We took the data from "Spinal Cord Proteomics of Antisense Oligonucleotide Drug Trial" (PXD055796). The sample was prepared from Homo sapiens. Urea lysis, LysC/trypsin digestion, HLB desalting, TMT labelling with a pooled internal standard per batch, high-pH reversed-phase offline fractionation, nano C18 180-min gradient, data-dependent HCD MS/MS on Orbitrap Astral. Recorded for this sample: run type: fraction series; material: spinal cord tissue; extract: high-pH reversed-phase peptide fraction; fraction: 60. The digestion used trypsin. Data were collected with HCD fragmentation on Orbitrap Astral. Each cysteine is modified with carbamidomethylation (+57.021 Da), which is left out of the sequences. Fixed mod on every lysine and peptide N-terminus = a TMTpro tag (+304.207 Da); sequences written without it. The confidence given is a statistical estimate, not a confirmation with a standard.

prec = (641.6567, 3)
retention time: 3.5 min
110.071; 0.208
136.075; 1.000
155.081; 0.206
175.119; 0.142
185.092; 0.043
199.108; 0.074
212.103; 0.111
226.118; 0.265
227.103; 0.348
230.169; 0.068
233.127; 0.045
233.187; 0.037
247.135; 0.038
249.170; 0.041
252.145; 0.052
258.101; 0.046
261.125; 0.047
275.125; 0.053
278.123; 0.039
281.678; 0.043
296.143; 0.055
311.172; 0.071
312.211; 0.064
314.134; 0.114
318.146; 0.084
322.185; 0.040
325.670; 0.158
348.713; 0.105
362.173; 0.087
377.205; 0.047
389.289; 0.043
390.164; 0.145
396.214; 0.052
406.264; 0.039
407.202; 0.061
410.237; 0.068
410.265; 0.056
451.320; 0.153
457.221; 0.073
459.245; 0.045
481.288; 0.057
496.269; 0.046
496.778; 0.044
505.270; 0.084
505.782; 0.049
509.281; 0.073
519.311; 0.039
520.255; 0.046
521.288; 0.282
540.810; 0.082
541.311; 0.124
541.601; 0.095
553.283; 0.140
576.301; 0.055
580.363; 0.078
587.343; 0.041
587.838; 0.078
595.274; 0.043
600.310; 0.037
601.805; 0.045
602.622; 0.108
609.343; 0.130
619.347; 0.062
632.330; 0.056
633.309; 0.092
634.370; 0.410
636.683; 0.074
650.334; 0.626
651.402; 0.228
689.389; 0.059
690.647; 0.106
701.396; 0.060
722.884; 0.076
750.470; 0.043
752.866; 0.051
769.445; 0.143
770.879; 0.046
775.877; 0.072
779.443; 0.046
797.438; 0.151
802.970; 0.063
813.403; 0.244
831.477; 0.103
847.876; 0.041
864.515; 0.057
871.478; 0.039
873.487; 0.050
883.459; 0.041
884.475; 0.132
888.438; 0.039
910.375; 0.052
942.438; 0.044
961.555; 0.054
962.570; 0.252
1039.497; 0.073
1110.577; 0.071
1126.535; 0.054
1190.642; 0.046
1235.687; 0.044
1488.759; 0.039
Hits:
* TDLYSPEYPGPSHR | 99%
Molecular formula: C80[13C]7H128N20[15N]2O27; Monoisotopic mass: 1921.9495 Da; Precursor mass error: -0.6 ppm; Share of listed intensity explained: 52%; Cleavages seen: 11 of 13; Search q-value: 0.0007; Species: Homo sapiens; Measured neutral mass: 1921.948 Da; Order taken from the database: P11-H13
Fragment assignments: immonium H (110.071); immonium Y (136.075); internal-PG (155.081); y1 (175.119); internal-SP (185.092); internal-PE-CO (199.108); internal-PE (227.103); internal-YP-CO (233.127); internal-YP (261.125); internal-SPE (314.134); internal-YPG (318.146); y6 2+ (325.670); internal-PEY (390.164); b1 (406.264); y7 2+ (407.202); y4 (496.269); y9 2+ (520.255); b2 (521.288); y5 (553.283); y6-H2O (632.330); y6-NH3 (633.309); b3 (634.370); y6 (650.334); a4 (769.445); b4 (797.438); y7 (813.403); b5 (884.475); y8 (942.438); y9 (1039.497); b7 (1110.577); y10 (1126.535)